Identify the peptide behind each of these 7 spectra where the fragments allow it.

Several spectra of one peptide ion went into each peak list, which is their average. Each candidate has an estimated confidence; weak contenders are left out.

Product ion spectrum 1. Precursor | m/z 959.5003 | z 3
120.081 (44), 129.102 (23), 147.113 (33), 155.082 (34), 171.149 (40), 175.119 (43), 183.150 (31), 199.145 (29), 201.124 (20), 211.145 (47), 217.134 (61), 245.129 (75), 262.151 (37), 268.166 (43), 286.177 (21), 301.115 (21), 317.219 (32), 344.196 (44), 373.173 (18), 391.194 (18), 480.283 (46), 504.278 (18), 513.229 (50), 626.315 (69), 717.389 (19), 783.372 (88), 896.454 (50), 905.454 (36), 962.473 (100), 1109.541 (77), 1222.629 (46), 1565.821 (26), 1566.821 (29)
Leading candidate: VVSIGDINVAN(+0.98)DLPFVLFGGMNVLESR
Posterior probability: 0.50
Next best: VVSIGDIN(+0.98)VANDLPFVLFGGMNVLESR (0.40)
Positional isomers that this scan does not fully resolve.
Labelled peaks for the leading candidate:
120.081 44 immonium F
129.102 23 unassigned
147.113 33 unassigned
155.082 34 unassigned
171.149 40 a2
175.119 43 y1
183.150 31 internal LP-CO
199.145 29 b2
201.124 20 internal SI
211.145 47 internal LP
217.134 61 internal PF-CO
245.129 75 internal PF
262.151 37 y2
268.166 43 b3-H2O
286.177 21 b3
301.115 21 unassigned
317.219 32 unassigned
344.196 44 internal PFV
373.173 18 internal SIGD
391.194 18 y3
480.283 46 unassigned
504.278 18 y4
513.229 50 unassigned
626.315 69 unassigned
717.389 19 y6
783.372 88 unassigned
896.454 50 unassigned
905.454 36 y8
962.473 100 y9
1109.541 77 y10
1222.629 46 y11
1565.821 26 y14
1566.821 29 y14 M+1

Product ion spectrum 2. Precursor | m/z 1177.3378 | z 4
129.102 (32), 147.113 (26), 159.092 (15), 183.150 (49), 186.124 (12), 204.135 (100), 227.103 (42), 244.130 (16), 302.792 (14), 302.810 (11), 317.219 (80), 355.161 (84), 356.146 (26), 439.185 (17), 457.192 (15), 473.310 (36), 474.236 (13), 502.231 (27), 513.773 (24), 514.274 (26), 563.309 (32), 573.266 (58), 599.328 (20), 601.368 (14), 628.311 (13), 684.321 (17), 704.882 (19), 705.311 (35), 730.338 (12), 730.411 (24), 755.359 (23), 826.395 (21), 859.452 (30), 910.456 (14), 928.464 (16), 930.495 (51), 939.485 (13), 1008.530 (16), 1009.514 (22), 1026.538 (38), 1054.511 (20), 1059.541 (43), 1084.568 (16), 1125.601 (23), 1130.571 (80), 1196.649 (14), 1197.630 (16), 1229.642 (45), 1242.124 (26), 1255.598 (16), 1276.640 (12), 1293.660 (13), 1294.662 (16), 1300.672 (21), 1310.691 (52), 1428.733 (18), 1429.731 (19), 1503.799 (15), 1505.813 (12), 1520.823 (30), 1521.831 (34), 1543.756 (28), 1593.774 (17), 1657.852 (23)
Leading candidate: WQTGLNGGLVVANPIPEQFAMPEETIN(+0.98)AAIDQAVAEAEEQGVIGK
Posterior probability: 0.85
Calculated mass: 4705.3222 Da | Bonds covered: 20 of 44 | Stretches of unproven order: W1-V10, P14-I15, P16-M21, P22-I30, G41-V42
Labelled peaks:
129.102 32 y1-H2O
147.113 26 y1
159.092 15 immonium W
183.150 49 unassigned
186.124 12 y2-H2O
204.135 100 y2
227.103 42 internal PE
244.130 16 unassigned
302.792 14 unassigned
302.810 11 unassigned
317.219 80 y3
355.161 84 internal PEQ
356.146 26 internal PEE
439.185 17 unassigned
457.192 15 internal PEET
473.310 36 y5
474.236 13 unassigned
502.231 27 internal PEQF
513.773 24 unassigned
514.274 26 unassigned
563.309 32 unassigned
573.266 58 internal PEQFA
599.328 20 unassigned
601.368 14 y6
628.311 13 unassigned
684.321 17 unassigned
704.882 19 unassigned
705.311 35 unassigned
730.338 12 unassigned
730.411 24 y7
755.359 23 unassigned
826.395 21 unassigned
859.452 30 y8
910.456 14 unassigned
928.464 16 unassigned
930.495 51 y9
939.485 13 unassigned
1008.530 16 b10-H2O
1009.514 22 b10-NH3
1026.538 38 b10
1054.511 20 unassigned
1059.541 43 y10
1084.568 16 unassigned
1125.601 23 b11
1130.571 80 y11
1196.649 14 b12
1197.630 16 unassigned
1229.642 45 y12
1242.124 26 y24^2+
1255.598 16 unassigned
1276.640 12 unassigned
1293.660 13 b13-NH3
1294.662 16 b13-NH3 M+1
1300.672 21 y13
1310.691 52 b13
1428.733 18 y14
1429.731 19 y14 M+1
1503.799 15 b15-NH3
1505.813 12 unassigned
1520.823 30 b15
1521.831 34 b15 M+1
1543.756 28 y15
1593.774 17 y30^2+
1657.852 23 unassigned

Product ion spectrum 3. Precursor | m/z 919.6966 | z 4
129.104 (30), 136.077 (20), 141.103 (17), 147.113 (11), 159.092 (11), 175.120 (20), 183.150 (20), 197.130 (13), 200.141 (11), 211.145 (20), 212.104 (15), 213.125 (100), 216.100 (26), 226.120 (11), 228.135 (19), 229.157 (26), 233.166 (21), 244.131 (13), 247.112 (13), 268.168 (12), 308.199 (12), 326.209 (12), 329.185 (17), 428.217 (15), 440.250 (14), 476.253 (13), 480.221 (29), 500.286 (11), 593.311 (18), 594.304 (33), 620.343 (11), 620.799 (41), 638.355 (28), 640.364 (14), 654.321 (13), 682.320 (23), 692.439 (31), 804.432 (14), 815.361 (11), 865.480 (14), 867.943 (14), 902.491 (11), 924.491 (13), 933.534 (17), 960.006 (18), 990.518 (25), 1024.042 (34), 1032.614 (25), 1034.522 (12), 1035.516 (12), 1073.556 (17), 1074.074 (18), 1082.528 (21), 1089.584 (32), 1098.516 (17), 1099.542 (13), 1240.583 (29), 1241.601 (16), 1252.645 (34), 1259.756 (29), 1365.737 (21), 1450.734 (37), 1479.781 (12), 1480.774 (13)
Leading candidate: WNMLHPLETPRVPYIAQVM(+15.99)N(+0.98)DAPAVASTDYMK
Posterior probability: 0.80
Next best: WNMLHPLETPRVPYIAQVMN(+0.98)DAPAVASTDYM(+15.99)K (0.10)
Positional isomers that this scan does not fully resolve.
Labelled peaks for the leading candidate:
129.104 30 y1-H2O
136.077 20 immonium Y
141.103 17 unassigned
147.113 11 y1
159.092 11 immonium W
175.120 20 unassigned
183.150 20 unassigned
197.130 13 unassigned
200.141 11 unassigned
211.145 20 unassigned
212.104 15 unassigned
213.125 100 unassigned
216.100 26 unassigned
226.120 11 unassigned
228.135 19 unassigned
229.157 26 unassigned
233.166 21 unassigned
244.131 13 unassigned
247.112 13 unassigned
268.168 12 unassigned
308.199 12 unassigned
326.209 12 unassigned
329.185 17 unassigned
428.217 15 unassigned
440.250 14 unassigned
476.253 13 unassigned
480.221 29 unassigned
500.286 11 unassigned
593.311 18 unassigned
594.304 33 unassigned
620.343 11 unassigned
620.799 41 unassigned
638.355 28 unassigned
640.364 14 unassigned
654.321 13 a5
682.320 23 b5
692.439 31 unassigned
804.432 14 unassigned
815.361 11 y7
865.480 14 unassigned
867.943 14 b14^2+
902.491 11 unassigned
924.491 13 b15^2+
933.534 17 unassigned
960.006 18 b16^2+
990.518 25 unassigned
1024.042 34 b17^2+
1032.614 25 unassigned
1034.522 12 unassigned
1035.516 12 unassigned
1073.556 17 b18^2+
1074.074 18 b18^2+ M+1
1082.528 21 y10
1089.584 32 unassigned
1098.516 17 unassigned
1099.542 13 unassigned
1240.583 29 unassigned
1241.601 16 unassigned
1252.645 34 unassigned
1259.756 29 unassigned
1365.737 21 unassigned
1450.734 37 unassigned
1479.781 12 unassigned
1480.774 13 unassigned

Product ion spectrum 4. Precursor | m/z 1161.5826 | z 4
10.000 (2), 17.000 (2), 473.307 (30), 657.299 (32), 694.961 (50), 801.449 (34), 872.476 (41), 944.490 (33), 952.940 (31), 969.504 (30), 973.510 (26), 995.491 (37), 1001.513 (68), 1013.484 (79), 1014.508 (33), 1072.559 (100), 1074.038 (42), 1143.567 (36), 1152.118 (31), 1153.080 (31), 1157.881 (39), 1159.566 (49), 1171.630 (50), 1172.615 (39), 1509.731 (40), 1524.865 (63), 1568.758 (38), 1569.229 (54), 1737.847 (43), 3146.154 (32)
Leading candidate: WQSGLN(+0.98)GGLVVANPIPEQFAMPEHTIN(+0.98)AAIDQAVAEAEAQGVIGK
Posterior probability: 0.45
Next best: WQSGLN(+0.98)GGLVVAN(+0.98)PIPEQFAMPEHTINAAIDQAVAEAEAQGVIGK (0.05)
Positional isomers that this scan does not fully resolve.
Labelled peaks for the leading candidate:
10.000 2 unassigned
17.000 2 unassigned
473.307 30 y5
657.299 32 unassigned
694.961 50 unassigned
801.449 34 y8
872.476 41 y9
944.490 33 unassigned
952.940 31 unassigned
969.504 30 unassigned
973.510 26 unassigned
995.491 37 b10-H2O
1001.513 68 y10
1013.484 79 b10
1014.508 33 unassigned
1072.559 100 y11
1074.038 42 unassigned
1143.567 36 unassigned
1152.118 31 unassigned
1153.080 31 unassigned
1157.881 39 unassigned
1159.566 49 y23-H2O^2+
1171.630 50 y12
1172.615 39 y12 M+1
1509.731 40 unassigned
1524.865 63 unassigned
1568.758 38 y30^2+
1569.229 54 unassigned
1737.847 43 unassigned
3146.154 32 unassigned

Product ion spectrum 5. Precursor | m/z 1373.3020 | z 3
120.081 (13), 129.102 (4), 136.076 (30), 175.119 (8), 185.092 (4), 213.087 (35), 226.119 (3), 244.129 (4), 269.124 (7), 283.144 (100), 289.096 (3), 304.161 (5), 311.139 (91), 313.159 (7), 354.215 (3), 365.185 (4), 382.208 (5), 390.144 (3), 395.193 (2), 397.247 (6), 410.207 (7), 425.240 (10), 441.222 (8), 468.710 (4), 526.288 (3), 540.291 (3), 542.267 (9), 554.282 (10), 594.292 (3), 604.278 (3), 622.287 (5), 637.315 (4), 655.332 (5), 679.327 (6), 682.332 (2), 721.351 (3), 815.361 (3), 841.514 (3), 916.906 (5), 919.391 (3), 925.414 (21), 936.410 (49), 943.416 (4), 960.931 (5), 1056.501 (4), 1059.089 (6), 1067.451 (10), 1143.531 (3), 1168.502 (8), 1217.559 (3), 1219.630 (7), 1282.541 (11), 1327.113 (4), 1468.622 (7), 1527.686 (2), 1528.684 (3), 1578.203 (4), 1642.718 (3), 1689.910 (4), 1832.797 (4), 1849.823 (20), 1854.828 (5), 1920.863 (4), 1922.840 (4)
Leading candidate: YFVPDVLETC(+57.02)Q(+0.98)LSMGLTELAPGNLWNTMPC(+57.02)HTHER
Posterior probability: 0.99
Calculated mass: 4116.8842 Da | Bonds covered: 19 of 34 | Stretches of unproven order: Y1-F2, P4-D5, C10-L19, P21-L24, P29-C30
Labelled peaks:
120.081 13 immonium F
129.102 4 unassigned
136.076 30 immonium Y
175.119 8 y1
185.092 4 internal PD-CO
213.087 35 internal PD
226.119 3 internal APG
244.129 4 unassigned
269.124 7 internal PGN
283.144 100 a2
289.096 3 unassigned
304.161 5 y2
311.139 91 b2
313.159 7 unassigned
354.215 3 unassigned
365.185 4 unassigned
382.208 5 a3
390.144 3 unassigned
395.193 2 unassigned
397.247 6 unassigned
410.207 7 b3
425.240 10 internal PDVL
441.222 8 y3
468.710 4 y7^2+
526.288 3 unassigned
540.291 3 unassigned
542.267 9 y4
554.282 10 internal PDVLE
594.292 3 a5
604.278 3 b5-H2O
622.287 5 b5
637.315 4 unassigned
655.332 5 internal PDVLET
679.327 6 y5
682.332 2 internal PGNLWN
721.351 3 b6
815.361 3 unassigned
841.514 3 unassigned
916.906 5 y15-NH3^2+
919.391 3 y7-NH3
925.414 21 y15^2+
936.410 49 y7
943.416 4 unassigned
960.931 5 y16^2+
1056.501 4 unassigned
1059.089 6 unassigned
1067.451 10 y8
1143.531 3 unassigned
1168.502 8 y9
1217.559 3 unassigned
1219.630 7 unassigned
1282.541 11 y10
1327.113 4 unassigned
1468.622 7 y11
1527.686 2 y26^2+
1528.684 3 unassigned
1578.203 4 y27^2+
1642.718 3 y28^2+
1689.910 4 unassigned
1832.797 4 y15-NH3
1849.823 20 y15
1854.828 5 unassigned
1920.863 4 y16
1922.840 4 unassigned

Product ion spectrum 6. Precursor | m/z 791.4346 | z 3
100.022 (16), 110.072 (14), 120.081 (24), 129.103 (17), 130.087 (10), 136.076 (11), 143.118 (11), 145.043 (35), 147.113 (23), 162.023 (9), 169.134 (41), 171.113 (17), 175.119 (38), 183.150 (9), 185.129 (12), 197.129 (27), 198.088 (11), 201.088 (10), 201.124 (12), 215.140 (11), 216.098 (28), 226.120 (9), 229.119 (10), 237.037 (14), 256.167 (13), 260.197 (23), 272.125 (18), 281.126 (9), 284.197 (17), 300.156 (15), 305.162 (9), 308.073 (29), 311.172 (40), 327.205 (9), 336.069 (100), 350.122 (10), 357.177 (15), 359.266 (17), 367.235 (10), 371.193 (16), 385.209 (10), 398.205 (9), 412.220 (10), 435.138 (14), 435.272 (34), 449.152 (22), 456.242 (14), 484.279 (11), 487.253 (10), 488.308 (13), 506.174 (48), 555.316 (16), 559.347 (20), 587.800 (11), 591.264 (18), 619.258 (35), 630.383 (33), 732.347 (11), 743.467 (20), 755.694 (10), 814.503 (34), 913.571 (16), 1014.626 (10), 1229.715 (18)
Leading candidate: (+104.03)-AC(+57.02)IGIITNPVNTTVAIAAEVLK
Posterior probability: 0.99
Calculated mass: 2371.2821 Da | Bonds covered: 11 of 21 | Stretches of unproven order: A1-V10, N11-T12
Labelled peaks:
100.022 16 unassigned
110.072 14 unassigned
120.081 24 unassigned
129.103 17 y1-H2O
130.087 10 y1-NH3
136.076 11 unassigned
143.118 11 unassigned
145.043 35 unassigned
147.113 23 y1
162.023 9 unassigned
169.134 41 unassigned
171.113 17 unassigned
175.119 38 unassigned
183.150 9 unassigned
185.129 12 unassigned
197.129 27 unassigned
198.088 11 unassigned
201.088 10 unassigned
201.124 12 unassigned
215.140 11 unassigned
216.098 28 unassigned
226.120 9 unassigned
229.119 10 unassigned
237.037 14 unassigned
256.167 13 internal AIA
260.197 23 y2
272.125 18 internal AAE
281.126 9 unassigned
284.197 17 internal IGI
300.156 15 internal AEV
305.162 9 unassigned
308.073 29 unassigned
311.172 40 internal NPV
327.205 9 internal AIAA
336.069 100 unassigned
350.122 10 unassigned
357.177 15 unassigned
359.266 17 y3
367.235 10 unassigned
371.193 16 internal AAEV
385.209 10 internal IAAE
398.205 9 unassigned
412.220 10 internal TNPV
435.138 14 unassigned
435.272 34 unassigned
449.152 22 unassigned
456.242 14 unassigned
484.279 11 unassigned
487.253 10 unassigned
488.308 13 y4
506.174 48 unassigned
555.316 16 unassigned
559.347 20 y5
587.800 11 unassigned
591.264 18 unassigned
619.258 35 unassigned
630.383 33 y6
732.347 11 unassigned
743.467 20 y7
755.694 10 unassigned
814.503 34 y8
913.571 16 y9
1014.626 10 y10
1229.715 18 y12

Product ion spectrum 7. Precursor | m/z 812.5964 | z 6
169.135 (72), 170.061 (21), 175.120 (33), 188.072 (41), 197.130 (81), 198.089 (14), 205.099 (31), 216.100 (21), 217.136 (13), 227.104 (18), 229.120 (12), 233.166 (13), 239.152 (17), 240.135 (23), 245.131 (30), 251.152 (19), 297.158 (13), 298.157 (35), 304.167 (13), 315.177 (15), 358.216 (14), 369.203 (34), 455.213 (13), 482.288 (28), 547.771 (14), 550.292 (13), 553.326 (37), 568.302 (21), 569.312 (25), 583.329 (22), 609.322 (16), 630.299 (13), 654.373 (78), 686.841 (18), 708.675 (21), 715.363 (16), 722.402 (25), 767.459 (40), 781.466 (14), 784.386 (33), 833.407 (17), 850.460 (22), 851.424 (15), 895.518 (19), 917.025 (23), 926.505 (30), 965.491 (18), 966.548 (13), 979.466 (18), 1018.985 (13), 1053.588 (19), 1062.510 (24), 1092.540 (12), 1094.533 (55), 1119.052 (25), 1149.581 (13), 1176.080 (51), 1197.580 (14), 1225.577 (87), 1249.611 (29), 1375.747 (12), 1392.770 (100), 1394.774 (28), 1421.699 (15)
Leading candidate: WKMDGNKQEAALGAGAAHSEALNFIVNTILAQKPELSAQLTAIGHR
Posterior probability: 0.90
Calculated mass: 4869.5348 Da | Bonds covered: 17 of 45 | Stretches of unproven order: W1-A11, G13-A21, I25-I29, L30-K33, P34-L36, G44-H45
Labelled peaks:
169.135 72 unassigned
170.061 21 unassigned
175.120 33 y1
188.072 41 unassigned
197.130 81 unassigned
198.089 14 internal NT-H2O
205.099 31 unassigned
216.100 21 internal NT
217.136 13 unassigned
227.104 18 internal PE
229.120 12 unassigned
233.166 13 unassigned
239.152 17 unassigned
240.135 23 unassigned
245.131 30 unassigned
251.152 19 unassigned
297.158 13 unassigned
298.157 35 b2-NH3
304.167 13 unassigned
315.177 15 unassigned
358.216 14 unassigned
369.203 34 y3
455.213 13 unassigned
482.288 28 y4
547.771 14 unassigned
550.292 13 unassigned
553.326 37 y5
568.302 21 unassigned
569.312 25 unassigned
583.329 22 unassigned
609.322 16 unassigned
630.299 13 b11^2+
654.373 78 y6
686.841 18 b12^2+
708.675 21 b21^3+
715.363 16 unassigned
722.402 25 unassigned
767.459 40 y7
781.466 14 unassigned
784.386 33 b23^3+
833.407 17 b24^3+
850.460 22 unassigned
851.424 15 unassigned
895.518 19 y8
917.025 23 y17^2+
926.505 30 unassigned
965.491 18 unassigned
966.548 13 y9
979.466 18 unassigned
1018.985 13 unassigned
1053.588 19 y10
1062.510 24 b21^2+
1092.540 12 unassigned
1094.533 55 unassigned
1119.052 25 b22^2+
1149.581 13 unassigned
1176.080 51 b23^2+
1197.580 14 unassigned
1225.577 87 unassigned
1249.611 29 b24^2+
1375.747 12 y13-NH3
1392.770 100 y13
1394.774 28 unassigned
1421.699 15 unassigned

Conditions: The sample was prepared from Escherichia coli. Spectra were acquired by HCD fragmentation.